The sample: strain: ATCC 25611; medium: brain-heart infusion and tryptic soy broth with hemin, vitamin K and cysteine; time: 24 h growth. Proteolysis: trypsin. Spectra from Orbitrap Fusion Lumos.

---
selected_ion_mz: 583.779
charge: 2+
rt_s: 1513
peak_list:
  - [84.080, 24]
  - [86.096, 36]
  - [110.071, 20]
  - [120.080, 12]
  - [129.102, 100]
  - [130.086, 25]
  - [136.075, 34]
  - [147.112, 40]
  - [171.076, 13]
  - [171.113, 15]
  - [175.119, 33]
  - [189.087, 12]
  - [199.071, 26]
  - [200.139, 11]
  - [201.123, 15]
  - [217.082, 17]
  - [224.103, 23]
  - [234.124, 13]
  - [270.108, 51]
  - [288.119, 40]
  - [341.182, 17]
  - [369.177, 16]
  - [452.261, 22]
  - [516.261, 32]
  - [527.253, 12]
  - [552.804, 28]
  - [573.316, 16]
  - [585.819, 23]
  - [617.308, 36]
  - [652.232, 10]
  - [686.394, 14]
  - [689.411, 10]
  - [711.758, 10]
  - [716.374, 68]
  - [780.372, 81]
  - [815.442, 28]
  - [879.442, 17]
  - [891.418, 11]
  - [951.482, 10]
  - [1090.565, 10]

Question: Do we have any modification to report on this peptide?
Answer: Yes, the following: oxidation on M8.

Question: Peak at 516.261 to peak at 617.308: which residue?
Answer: For a gap of 101.047, the match is threonine (T), with residue mass 101.048.

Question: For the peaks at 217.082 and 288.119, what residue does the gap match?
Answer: The match is alanine (A): gap 71.037, residue mass 71.037.

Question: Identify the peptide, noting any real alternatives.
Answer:
1. ESAVYTPM[Oxidation]PR (0.99)

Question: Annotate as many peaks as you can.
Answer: y6 = 780.37; y6-64 = 716.37; b3-18 = 270.11; b3 = 288.12; y5 = 617.31; immonium Y = 136.08; y1 = 175.12; y4 = 516.26; y7-64 = 815.44; b2-18 = 199.07; y4-64 = 452.26; b2 = 217.08; y7 = 879.44; b4-18 = 369.18; a2 = 189.09

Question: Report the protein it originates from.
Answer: Peptidase M16 (CUC04_10990, A0A2G9IDH9), residues 806 to 815; it is shared, with other genes numbering 13.

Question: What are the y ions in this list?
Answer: y1, y4, y5, y6 and y7.

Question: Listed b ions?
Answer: b2 and b3.